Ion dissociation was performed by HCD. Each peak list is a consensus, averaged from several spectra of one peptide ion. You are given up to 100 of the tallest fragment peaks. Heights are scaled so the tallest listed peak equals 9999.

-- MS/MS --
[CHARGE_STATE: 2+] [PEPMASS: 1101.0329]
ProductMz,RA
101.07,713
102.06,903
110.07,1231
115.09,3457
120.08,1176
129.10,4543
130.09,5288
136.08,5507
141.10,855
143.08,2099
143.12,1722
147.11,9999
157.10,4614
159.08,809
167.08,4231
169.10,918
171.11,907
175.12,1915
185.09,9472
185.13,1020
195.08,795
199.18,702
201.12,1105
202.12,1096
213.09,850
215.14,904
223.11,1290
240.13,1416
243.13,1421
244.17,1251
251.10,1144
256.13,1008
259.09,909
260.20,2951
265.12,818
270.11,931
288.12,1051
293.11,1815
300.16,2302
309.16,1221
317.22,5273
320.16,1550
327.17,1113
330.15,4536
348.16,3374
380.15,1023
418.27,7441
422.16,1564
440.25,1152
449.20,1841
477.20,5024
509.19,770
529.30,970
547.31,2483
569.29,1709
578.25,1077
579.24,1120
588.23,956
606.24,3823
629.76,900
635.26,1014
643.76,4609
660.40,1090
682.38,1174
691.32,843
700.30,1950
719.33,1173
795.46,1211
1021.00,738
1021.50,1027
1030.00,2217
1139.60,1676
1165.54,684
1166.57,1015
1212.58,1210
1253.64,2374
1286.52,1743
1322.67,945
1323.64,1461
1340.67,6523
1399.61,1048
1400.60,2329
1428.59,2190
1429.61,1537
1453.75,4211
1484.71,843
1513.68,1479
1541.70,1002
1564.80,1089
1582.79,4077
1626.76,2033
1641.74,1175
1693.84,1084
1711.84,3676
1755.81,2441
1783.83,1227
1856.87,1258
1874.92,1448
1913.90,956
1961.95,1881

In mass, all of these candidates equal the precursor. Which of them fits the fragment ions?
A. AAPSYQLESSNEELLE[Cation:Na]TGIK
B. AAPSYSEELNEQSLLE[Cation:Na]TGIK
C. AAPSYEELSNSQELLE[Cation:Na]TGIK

Answer: C
Looking at matched b and y ions, we get 15 for A, 17 for B and 19 for C.

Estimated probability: 99%
Peak assignments: 147.11 (y1), 260.20 (y2), 317.22 (y3), 418.27 (y4), 569.29 (y5), 682.38 (y6), 795.46 (y7), 1139.60 (y10), 1253.64 (y11), 1340.67 (y12), 1453.75 (y13), 1582.79 (y14), 1711.84 (y15), 1874.92 (y16), 1961.95 (y17), 1030.00 (y18^2), 143.08 (b2), 240.13 (b3), 327.17 (b4), 129.10 (y1-H2O), 130.09 (y1-NH3), 1322.67 (y12-H2O), 1323.64 (y12-NH3), 1693.84 (y15-H2O), 1021.00 (y18-H2O^2), 309.16 (b4-H2O), 115.09 (a2), 141.10 (AP-CO internal), 143.12 (GI-CO internal), 157.10 (PS-CO internal), 159.08 (TG internal), 167.08 (PS-H2O internal), 169.10 (AP internal), 171.11 (GI internal), 185.09 (PS internal), 201.12 (LS internal), 215.14 (EL-CO internal), 223.11 (SY-CO internal), 243.13 (EL internal), 251.10 (SY internal), 256.13 (APS internal), 259.09 (EE internal), 265.12 (LE[Cation:Na] internal), 293.11 (YE internal), 330.15 (NSQ internal), 348.16 (PSY internal), 380.15 (SYE internal), 422.16 (YEE internal), 477.20 (PSYE internal), 509.19 (SYEE internal), 606.24 (PSYEE internal), 719.33 (PSYEEL internal), 101.07 (Imm-Q), 102.06 (Imm-E), 136.08 (Imm-Y), 1021.50 (y18-H2O^2 13C)